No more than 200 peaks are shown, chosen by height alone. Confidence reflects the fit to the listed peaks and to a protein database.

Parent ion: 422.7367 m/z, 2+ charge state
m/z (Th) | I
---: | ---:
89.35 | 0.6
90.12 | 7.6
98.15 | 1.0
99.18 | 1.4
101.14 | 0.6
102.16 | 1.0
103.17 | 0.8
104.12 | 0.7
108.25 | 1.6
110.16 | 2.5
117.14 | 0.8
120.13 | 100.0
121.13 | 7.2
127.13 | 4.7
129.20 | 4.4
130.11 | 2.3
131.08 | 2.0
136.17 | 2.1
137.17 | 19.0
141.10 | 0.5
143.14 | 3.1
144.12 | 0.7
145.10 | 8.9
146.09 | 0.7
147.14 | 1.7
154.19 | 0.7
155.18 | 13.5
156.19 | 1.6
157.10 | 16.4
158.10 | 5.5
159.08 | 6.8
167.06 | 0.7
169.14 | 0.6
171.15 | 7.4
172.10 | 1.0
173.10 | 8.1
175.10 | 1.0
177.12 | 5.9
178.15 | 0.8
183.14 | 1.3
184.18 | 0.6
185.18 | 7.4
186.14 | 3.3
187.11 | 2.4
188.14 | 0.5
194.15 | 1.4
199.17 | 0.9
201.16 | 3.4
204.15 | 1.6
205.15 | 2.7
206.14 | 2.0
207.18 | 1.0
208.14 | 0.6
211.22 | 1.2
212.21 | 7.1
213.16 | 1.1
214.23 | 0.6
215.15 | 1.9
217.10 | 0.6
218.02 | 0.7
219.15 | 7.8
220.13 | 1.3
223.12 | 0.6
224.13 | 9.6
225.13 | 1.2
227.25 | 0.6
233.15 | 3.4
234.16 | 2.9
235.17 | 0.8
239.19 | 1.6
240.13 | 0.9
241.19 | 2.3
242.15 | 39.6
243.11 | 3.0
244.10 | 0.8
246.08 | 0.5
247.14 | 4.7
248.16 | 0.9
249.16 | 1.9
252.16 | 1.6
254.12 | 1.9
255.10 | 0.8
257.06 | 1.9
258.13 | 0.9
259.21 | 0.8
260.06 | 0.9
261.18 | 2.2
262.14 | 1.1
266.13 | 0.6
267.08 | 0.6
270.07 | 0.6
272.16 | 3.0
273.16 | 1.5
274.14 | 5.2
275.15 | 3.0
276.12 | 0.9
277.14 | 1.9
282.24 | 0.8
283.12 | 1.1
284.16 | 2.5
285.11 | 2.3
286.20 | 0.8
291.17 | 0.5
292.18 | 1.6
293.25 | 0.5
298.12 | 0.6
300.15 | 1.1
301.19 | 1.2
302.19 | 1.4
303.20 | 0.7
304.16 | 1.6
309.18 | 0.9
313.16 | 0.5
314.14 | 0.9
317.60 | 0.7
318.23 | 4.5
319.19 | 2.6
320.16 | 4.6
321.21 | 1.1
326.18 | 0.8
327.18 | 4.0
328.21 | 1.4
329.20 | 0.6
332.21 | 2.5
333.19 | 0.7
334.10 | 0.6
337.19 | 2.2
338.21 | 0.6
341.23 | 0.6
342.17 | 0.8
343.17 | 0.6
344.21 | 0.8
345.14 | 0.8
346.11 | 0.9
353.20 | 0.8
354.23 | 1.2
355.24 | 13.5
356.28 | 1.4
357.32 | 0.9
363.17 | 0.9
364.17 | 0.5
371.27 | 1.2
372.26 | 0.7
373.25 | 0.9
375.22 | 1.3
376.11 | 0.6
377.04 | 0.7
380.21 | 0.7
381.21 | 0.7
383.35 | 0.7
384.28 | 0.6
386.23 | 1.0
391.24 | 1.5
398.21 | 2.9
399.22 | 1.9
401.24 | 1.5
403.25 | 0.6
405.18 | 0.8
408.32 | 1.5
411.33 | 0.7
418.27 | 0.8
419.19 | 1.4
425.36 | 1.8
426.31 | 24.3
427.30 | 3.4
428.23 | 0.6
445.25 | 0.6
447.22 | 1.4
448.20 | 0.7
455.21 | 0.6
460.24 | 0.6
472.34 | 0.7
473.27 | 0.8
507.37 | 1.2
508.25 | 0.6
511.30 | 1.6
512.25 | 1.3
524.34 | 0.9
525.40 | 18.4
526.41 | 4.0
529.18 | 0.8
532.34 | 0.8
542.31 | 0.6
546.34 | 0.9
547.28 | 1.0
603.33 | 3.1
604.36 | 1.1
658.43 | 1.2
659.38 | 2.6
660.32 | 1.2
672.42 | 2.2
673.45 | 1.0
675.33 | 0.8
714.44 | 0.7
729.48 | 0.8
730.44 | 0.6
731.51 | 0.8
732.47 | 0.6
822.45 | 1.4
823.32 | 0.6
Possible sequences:
#1 DGFVALSK(+8)	99%
Modified residues: a heavy SILAC label on K8
Calculated mass: 843.4582 Da
Mass error: +0.8 ppm
Share of listed intensity explained: 47%
Backbone bonds with an ion: 6 of 7
Protein: ATP-dependent RNA helicase DDX1 (DDX1, Q92499)
Measured neutral mass: 843.459 Da
Peak identities: 120.13: F immonium | 137.17: y1-H2O | 145.10: a2 | 155.18: y1 | 173.10: b2 | 224.13: y2-H2O | 242.15: y2 | 320.16: b3 | 355.24: y3 | 356.28: y3 M+1 | 426.31: y4 | 427.30: y4 M+1 | 525.40: y5 | 526.41: y5 M+1 | 603.33: b6 | 604.36: b6 M+1

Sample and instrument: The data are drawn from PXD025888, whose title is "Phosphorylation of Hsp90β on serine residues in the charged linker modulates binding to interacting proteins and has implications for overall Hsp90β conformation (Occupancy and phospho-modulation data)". The sample was sourced from Homo sapiens. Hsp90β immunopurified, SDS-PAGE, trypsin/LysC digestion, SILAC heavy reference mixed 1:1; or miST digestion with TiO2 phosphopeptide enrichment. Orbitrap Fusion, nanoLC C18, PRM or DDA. These spectra were measured on Orbitrap Fusion. Fragments were measured at unit resolution, so match them within 0.5 m/z.